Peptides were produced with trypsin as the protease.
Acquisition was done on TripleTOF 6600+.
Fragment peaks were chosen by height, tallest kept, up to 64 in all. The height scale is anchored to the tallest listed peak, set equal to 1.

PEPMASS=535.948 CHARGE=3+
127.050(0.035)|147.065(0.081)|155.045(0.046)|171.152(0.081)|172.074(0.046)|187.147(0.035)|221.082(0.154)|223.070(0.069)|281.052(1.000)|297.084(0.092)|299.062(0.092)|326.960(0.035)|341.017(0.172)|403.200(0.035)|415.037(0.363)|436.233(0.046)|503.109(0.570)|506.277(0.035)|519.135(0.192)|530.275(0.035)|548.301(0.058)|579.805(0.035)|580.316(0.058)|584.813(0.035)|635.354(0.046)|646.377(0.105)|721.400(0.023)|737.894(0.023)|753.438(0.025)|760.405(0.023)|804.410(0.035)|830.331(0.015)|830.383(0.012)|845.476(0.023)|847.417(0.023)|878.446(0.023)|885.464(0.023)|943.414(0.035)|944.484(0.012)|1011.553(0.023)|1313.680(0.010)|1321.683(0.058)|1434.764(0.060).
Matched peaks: 436.233 is y(4), 646.377 is y(6) +PI, 1011.553 is y(9) +HDI, 506.277 is y(9)^2, 579.805 is y(10)^2 +F, 1321.683 is y(11) +Y, 1434.764 is y(12) +L, 172.074 is b(2) +GN, 155.045 is b(2)-NH3, 830.331 is b(7)-NH3, 943.414 is b(8)-NH3, 530.275 is prec-NH3^3
Rank 1: GNLYFHDIPITSTK (prob. 90%)
Chemical formula: C74H112N18O22
Calculated mass: 1604.8199 Da
Matched intensity: 13%
Backbone bonds with an ion: 6 of 13
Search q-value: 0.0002
Measured neutral mass: 1604.822 Da